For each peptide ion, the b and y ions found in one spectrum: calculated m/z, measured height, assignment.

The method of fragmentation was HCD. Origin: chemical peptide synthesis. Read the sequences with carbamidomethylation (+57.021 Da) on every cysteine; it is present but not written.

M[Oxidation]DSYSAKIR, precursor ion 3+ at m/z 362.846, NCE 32
175.119	719 <y1>;
208.653	90 <y3 2+>;
244.171	180 <y4 2+>;
263.070	60 <b2>;
287.687	500 <y5 2+>;
288.203	999 <y2>;
350.102	20 <b3>;
369.219	160 <y6 2+>;
412.735	70 <y7 2+>;
416.298	679 <y3>;
470.248	40 <y8 2+>;
487.335	470 <y4>;
574.367	879 <y5>;
737.430	140 <y6>

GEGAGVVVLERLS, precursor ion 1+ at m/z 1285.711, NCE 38
187.071	200 <b2>;
219.134	100 <y2>;
244.093	350 <b3>;
315.130	325 <b4>;
372.151	312 <b5>;
375.235	999 <y3>;
471.220	986 <b6>;
504.278	175 <y4>;
570.288	899 <b7>;
617.362	212 <y5>;
669.357	412 <b8>;
716.430	250 <y6>;
782.441	125 <b9>;
815.499	137 <y7>;
1067.584	874 <b11>;
1099.647	874 <y11>;
1180.668	225 <b12>

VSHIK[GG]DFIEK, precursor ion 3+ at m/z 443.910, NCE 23
147.113	80 <y1>;
187.108	30 <b2>;
276.155	70 <y2>;
324.167	70 <b3>;
340.198	90 <b5 2+>;
389.239	70 <y3>;
397.711	60 <b6 2+>;
437.251	60 <b4>;
447.240	100 <y6 2+>;
471.246	50 <b7 2+>;
503.782	60 <y7 2+>;
527.788	30 <b8 2+>;
536.308	80 <y4>;
572.311	140 <y8 2+>;
592.309	30 <b9 2+>;
615.828	999 <y9 2+>;
651.335	100 <y5>;
893.473	20 <y6>;
941.484	10 <b7>;
1006.557	20 <y7>

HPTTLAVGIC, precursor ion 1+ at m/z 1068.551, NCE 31
179.048	110 <y1>;
235.119	999 <b2>;
336.167	80 <b3>;
349.154	80 <y3>;
448.222	110 <y4>;
550.298	90 <b5>;
621.336	300 <b6>;
720.404	250 <b7>;
777.425	150 <b8>;
890.509	160 <b9>;
931.492	80 <y9>

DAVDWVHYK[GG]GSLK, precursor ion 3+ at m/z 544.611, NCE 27
147.113	50 <y1>;
187.071	320 <b2>;
260.197	10 <y2>;
286.140	60 <b3>;
404.250	40 <y4>;
473.759	140 <y7 2+>;
523.293	120 <y8 2+>;
616.333	260 <y9 2+>;
646.388	40 <y5>;
673.846	999 <y10 2+>;
723.380	859 <y11 2+>;
758.899	30 <y12 2+>;
809.452	90 <y6>;
946.510	130 <y7>;
1045.579	30 <y8>

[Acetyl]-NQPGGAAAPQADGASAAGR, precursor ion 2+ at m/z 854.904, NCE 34
175.119	40 <y1>;
232.140	60 <y2>;
285.119	180 <b2>;
303.178	50 <y3>;
374.215	40 <y4>;
382.172	20 <b3>;
439.194	30 <b4>;
461.247	60 <y5>;
496.215	90 <b5>;
500.744	60 <y11 2+>;
532.284	20 <y6>;
536.263	20 <y12 2+>;
567.252	110 <b6>;
589.305	350 <y7>;
638.289	40 <b7>;
704.332	80 <y8>;
712.847	120 <y17 2+>;
775.369	80 <y9>;
903.428	40 <y10>;
1000.481	999 <y11>;
1071.518	270 <y12>;
1142.555	250 <y13>;
1213.592	50 <y14>;
1270.613	50 <y15>;
1327.635	60 <y16>;
1424.688	210 <y17>

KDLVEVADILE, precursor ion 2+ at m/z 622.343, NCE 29
148.060	789 <y1>;
244.129	50 <b2>;
261.145	899 <y2>;
342.700	20 <b6 2+>;
357.213	40 <b3>;
374.229	20 <y3>;
378.219	40 <b7 2+>;
435.732	130 <b8 2+>;
456.282	120 <b4>;
489.255	10 <y4>;
492.274	40 <b9 2+>;
560.293	20 <y5>;
585.324	130 <b5>;
659.361	10 <y6>;
684.393	180 <b6>;
755.430	120 <b7>;
870.457	779 <b8>;
983.541	999 <b9>;
1096.625	200 <b10>

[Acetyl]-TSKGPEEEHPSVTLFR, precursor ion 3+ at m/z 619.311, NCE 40
175.119	180 <y1>;
322.187	50 <y2>;
410.240	70 <y7 2+>;
416.214	30 <b4>;
435.271	40 <y3>;
478.769	30 <y8 2+>;
536.319	150 <y4>;
607.812	10 <y10 2+>;
635.388	130 <y5>;
642.309	10 <b6>;
672.333	20 <y11 2+>;
720.859	30 <y12 2+>;
722.420	260 <y6>;
749.370	60 <y13 2+>;
819.472	999 <y7>;
900.395	20 <b8>;
956.531	130 <y8>;
1037.453	10 <b9>;
1085.574	60 <y9>;
1214.616	30 <y10>;
1343.659	30 <y11>

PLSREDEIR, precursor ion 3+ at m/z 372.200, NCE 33
175.119	270 <y1>;
211.144	20 <b2>;
288.203	410 <y2>;
349.677	10 <b6 2+>;
409.212	20 <y6 2+>;
417.246	130 <y3>;
452.728	480 <y7 2+>;
509.270	999 <y8 2+>;
532.273	50 <y4>;
661.315	100 <y5>

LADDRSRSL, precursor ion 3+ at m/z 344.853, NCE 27
132.102	10 <y1>;
185.128	20 <b2>;
219.134	20 <y2>;
309.688	120 <y5 2+>;
367.201	629 <y6 2+>;
424.715	220 <y7 2+>;
451.228	20 <b8 2+>;
460.233	999 <y8 2+>;
462.267	40 <y4>

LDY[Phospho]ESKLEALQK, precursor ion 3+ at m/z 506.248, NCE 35
147.113	999 <y1>;
229.118	509 <b2>;
275.171	519 <y2>;
388.255	320 <y3>;
458.777	140 <y8 2+>;
459.293	809 <y4>;
472.148	430 <b3>;
565.244	100 <b9 2+>;
588.335	719 <y5>;
601.191	330 <b4>;
644.813	350 <y10 2+>;
688.223	120 <b5>;
701.419	819 <y6>;
702.326	909 <y11 2+>;
816.318	100 <b6>;
829.514	150 <y7>;
916.546	120 <y8>;
1129.481	100 <b9>

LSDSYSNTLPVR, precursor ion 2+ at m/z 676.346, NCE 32
175.119	150 <y1>;
201.123	200 <b2>;
274.187	30 <y2>;
316.150	90 <b3>;
371.240	739 <y3>;
403.182	80 <b4>;
484.324	210 <y4>;
566.246	20 <b5>;
585.372	190 <y5>;
699.415	280 <y6>;
786.447	999 <y7>;
868.368	10 <b8>;
949.510	420 <y8>;
1036.542	350 <y9>;
1151.569	410 <y10>;
1238.601	320 <y11>

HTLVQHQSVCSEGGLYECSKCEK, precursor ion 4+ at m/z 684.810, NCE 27
239.114	500 <b2>;
358.696	333 <b6 2+>;
422.725	500 <b7 2+>;
466.241	333 <b8 2+>;
515.775	333 <b9 2+>;
552.228	333 <y8 2+>;
579.325	333 <b5>;
595.790	166 <b10 2+>;
651.313	166 <y5>;
665.792	333 <y11 2+>;
674.285	166 <y17 3+>;
716.384	333 <b6>;
719.971	166 <y18 3+>;
760.849	999 <b14 2+>;
773.829	166 <y13 2+>;
811.344	333 <y6>;
817.391	500 <b15 2+>;
833.375	500 <y21 3+>;
853.845	833 <y14 2+>;
867.058	500 <y22 3+>;
903.379	333 <y15 2+>;
940.386	333 <y7>;
946.895	999 <y16 2+>;
1010.924	166 <y17 2+>;
1103.450	333 <y8>

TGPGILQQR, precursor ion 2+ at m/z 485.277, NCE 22
159.076	20 <b2>;
303.178	20 <y2>;
313.151	20 <b4>;
406.243	999 <y7 2+>;
426.235	80 <b5>;
431.236	60 <y3>;
434.754	120 <y8 2+>;
539.319	20 <b6>;
544.320	210 <y4>;
657.404	30 <y5>;
714.426	50 <y6>;
811.478	40 <y7>